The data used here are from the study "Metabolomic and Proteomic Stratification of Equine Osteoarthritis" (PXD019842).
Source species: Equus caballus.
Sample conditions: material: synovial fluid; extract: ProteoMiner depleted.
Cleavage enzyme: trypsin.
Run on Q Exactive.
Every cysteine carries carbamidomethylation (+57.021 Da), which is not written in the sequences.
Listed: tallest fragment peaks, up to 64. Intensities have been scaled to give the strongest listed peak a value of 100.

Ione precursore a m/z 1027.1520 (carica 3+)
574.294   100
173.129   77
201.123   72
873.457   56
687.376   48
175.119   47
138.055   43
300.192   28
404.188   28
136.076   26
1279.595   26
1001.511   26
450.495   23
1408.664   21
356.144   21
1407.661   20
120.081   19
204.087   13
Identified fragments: 120.081 -> imm. F, 136.076 -> imm. Y, 173.129 -> a2, 175.119 -> y1, 201.123 -> b2, 300.192 -> b3, 356.144 -> int(PEE), 404.188 -> y3, 574.294 -> y5, 687.376 -> y6, 873.457 -> y7, 1001.511 -> y8, 1279.595 -> y10, 1407.661 -> y11, 1408.664 -> y11 iso1
Interpretation: SIVTPEEQEFVNNNAQDYQWIGLNDR (prob. 90%)
Elemental formula: C134H199N37O47
Monoisotopic mass: 3078.4319 Da
Precursor error: +0.7 ppm
Matched intensity: 89%
Bond coverage: 10 of 25
Precursor neutral mass: 3078.434 Da